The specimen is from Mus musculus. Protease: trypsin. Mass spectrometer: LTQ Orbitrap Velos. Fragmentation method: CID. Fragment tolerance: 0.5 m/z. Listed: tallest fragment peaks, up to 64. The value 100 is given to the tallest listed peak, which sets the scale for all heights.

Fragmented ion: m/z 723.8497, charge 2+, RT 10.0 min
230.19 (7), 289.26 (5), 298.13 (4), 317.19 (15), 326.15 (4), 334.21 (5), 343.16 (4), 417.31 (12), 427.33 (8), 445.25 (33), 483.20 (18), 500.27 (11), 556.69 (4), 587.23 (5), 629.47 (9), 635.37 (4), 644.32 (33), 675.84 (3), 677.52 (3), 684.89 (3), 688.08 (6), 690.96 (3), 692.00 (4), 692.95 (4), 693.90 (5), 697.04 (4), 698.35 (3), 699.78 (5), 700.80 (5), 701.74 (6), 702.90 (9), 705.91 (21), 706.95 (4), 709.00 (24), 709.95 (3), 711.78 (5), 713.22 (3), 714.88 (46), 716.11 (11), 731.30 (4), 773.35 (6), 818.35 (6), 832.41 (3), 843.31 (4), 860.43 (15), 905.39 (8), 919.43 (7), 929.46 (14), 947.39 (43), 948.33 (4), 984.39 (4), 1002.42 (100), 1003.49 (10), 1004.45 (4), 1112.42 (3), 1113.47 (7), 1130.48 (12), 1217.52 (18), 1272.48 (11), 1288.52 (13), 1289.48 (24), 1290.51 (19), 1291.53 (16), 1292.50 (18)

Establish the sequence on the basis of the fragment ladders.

Precursor: m/z 723.8497; charge: 2+; neutral mass: 1445.685 Da.

y series, read from the C-terminus, starting from water plus a proton (19.018):
y ion 500.27: +481.25 = an open gap
y ion 587.23: +86.96 = S
y ion 731.30: +144.07 = a gap, perhaps G + S
y ion 818.35: +87.05 = S
y ion 905.39: +87.04 = S
y ion 1002.42: +97.03 = P
y ion 1130.48: +128.06 = Q
End of the y ladder to MH+: 316.21 = S with the terminal +229.16

b series, N-terminal end first, starting from the mass of a proton (1.007):
b1 317.19: +316.18 = S with the terminal +229.16
b2 445.25: +128.06 = Q
b4 629.47: +184.22 = a gap, perhaps A + L/I, or P + S
b6 773.35: +143.88 = a gap, perhaps G + S
b7 860.43: +87.08 = S
b8 947.39: +86.96 = S
b10 1272.48: +325.09 = a gap, perhaps C(+125.05) + P
Remainder from the last b ion to MH+ minus water: 156.20 = R

The complement of y 731.30 lies 56.95 from b 773.35: G

That gives [TMT6plex]-SQPSSGSS[gap 325.09]R; these steps do not settle the rest.

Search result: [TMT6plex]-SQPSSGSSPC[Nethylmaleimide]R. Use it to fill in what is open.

Gap 325.09 -> PC[Nethylmaleimide] (325.110)
The peptide's calculated mass is 1445.677 Da.

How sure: 0.99
Interpreted peaks: a1 289.26, b1 317.19, a2 417.31, b2-H2O 427.33, b2 445.25, y3-NH3 483.20, y3 500.27, y4 587.23, b4 629.47, b5-H2O 698.35, y6-H2O 713.22, precursor-H2O^2 714.88, y6 731.30, b6 773.35, y7 818.35, a7 832.41, b7-NH3 843.31, b7 860.43, y8 905.39, a8 919.43, b8-H2O 929.46, b8 947.39, b8 isotope 948.33, y9-H2O 984.39, y9 1002.42, y9 isotope 1003.49, y10-H2O 1112.42, y10-NH3 1113.47, y10 1130.48, b10 1272.48